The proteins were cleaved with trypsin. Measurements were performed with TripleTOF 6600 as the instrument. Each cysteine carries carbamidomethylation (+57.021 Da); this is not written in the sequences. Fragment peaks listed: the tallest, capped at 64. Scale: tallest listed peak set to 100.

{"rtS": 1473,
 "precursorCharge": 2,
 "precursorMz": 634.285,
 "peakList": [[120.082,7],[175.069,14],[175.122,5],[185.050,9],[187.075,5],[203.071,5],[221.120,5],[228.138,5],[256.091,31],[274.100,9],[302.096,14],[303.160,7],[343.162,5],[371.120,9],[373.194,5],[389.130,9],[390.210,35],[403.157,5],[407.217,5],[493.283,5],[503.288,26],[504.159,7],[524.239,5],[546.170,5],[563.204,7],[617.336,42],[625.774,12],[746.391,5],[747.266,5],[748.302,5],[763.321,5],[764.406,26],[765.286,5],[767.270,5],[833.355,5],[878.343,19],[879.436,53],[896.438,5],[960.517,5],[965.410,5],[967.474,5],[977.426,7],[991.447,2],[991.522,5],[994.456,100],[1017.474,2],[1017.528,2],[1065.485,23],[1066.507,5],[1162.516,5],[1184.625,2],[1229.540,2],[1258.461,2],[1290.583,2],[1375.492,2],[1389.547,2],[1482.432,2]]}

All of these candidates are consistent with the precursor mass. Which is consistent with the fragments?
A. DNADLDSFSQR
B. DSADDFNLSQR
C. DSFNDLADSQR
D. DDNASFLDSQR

B; DSADDFNLSQR.

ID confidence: 0.99
Assignments: 994.456 is y8, 879.436 is y7, 617.336 is y5, 390.210 is y3, 256.091 is b3-18, 764.406 is y6, 503.288 is y4, 1065.485 is y9, 878.343 is b8, 175.069 is a2, 302.096 is internal ADD, 625.774 is prec-17^2, 274.100 is b3, 371.120 is b4-18, 389.130 is b4, 120.082 is imm(F), 504.159 is b5, 977.426 is y8-17, 175.122 is y1, 524.239 is y9-18^2, 746.391 is y6-18, 747.266 is b7-18